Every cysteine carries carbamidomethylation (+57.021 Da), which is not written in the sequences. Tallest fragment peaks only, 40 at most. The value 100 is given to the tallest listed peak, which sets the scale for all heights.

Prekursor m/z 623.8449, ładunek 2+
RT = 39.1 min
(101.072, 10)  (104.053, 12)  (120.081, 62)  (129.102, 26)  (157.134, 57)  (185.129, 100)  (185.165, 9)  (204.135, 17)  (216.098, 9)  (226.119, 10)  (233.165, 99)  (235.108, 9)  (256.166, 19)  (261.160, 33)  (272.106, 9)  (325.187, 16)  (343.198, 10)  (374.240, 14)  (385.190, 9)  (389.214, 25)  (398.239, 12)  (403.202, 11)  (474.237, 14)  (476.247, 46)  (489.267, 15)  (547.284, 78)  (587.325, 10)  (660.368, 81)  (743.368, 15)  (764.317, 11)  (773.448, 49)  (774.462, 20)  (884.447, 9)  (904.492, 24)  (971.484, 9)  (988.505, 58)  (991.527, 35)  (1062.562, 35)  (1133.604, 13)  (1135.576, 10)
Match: LAASMLIASGQGK
Est. probability: 99%
PTMs: none
Formula: C53H95N15O17S
Theoretical neutral mass: 1245.6751 Da
Error: +0.1 ppm
Explained intensity: 63%
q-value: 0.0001
Species: Synechocystis sp.
Observed mass: 1245.675 Da
Residues the ladder does not order: G10-Q11, G12-K13
What each peak is: 204.135 = y2 | 389.214 = y4 | 476.247 = y5 | 547.284 = y6 | 660.368 = y7 | 773.448 = y8 | 904.492 = y9 | 991.527 = y10 | 1062.562 = y11 | 1133.604 = y12 | 185.129 = b2 | 256.166 = b3 | 343.198 = b4 | 474.237 = b5 | 587.325 = b6 | 129.102 = y1-H2O | 325.187 = b4-H2O | 157.134 = a2 | 216.098 = ASG internal | 403.202 = ASML internal | 101.072 = imm Q | 104.053 = imm M

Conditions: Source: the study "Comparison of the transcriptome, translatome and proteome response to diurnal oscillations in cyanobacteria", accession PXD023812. Sample origin: Synechocystis sp. PCC 6803 substr. GT-I. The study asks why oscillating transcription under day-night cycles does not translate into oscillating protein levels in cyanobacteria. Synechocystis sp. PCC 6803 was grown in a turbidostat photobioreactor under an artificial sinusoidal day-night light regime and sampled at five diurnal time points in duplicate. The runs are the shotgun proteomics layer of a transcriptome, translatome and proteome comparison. Recorded for this sample: strain: PCC 6803 substrain GT-I; material: cells; medium: BG-11; setting: turbidostat photobioreactor, artificial day-night light regime, 7% CO2. The peptides come from proteins digested with trypsin. The instrument in this experiment was Q Exactive HF; ions were fragmented by HCD.